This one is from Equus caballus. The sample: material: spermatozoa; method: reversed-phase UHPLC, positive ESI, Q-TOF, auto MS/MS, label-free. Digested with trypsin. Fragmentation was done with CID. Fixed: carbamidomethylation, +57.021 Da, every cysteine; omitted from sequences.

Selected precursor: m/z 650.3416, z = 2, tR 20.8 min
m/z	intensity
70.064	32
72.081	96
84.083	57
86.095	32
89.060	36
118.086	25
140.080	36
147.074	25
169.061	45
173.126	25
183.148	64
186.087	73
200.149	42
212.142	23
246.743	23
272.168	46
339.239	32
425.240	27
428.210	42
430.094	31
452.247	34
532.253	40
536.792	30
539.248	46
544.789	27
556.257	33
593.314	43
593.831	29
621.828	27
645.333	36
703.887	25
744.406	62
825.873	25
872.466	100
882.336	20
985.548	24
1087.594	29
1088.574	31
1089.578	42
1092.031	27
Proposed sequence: GQELQVLEMPR - secure
Precursor error: +2.6 ppm | Cleavages seen: 8 of 10 | Observed mass: 1298.669 Da
Fragment ions: y2 at 272.168 | y4 at 532.253 | y5 at 645.333 | y6 at 744.406 | y7 at 872.466 | y8 at 985.548 | y10²⁺ at 621.828 | b2 at 186.087 | b4 at 428.210 | b2-NH3 at 169.061 | b5-NH3 at 539.248 | immonium P at 70.064 | immonium V at 72.081 | immonium L/I at 86.095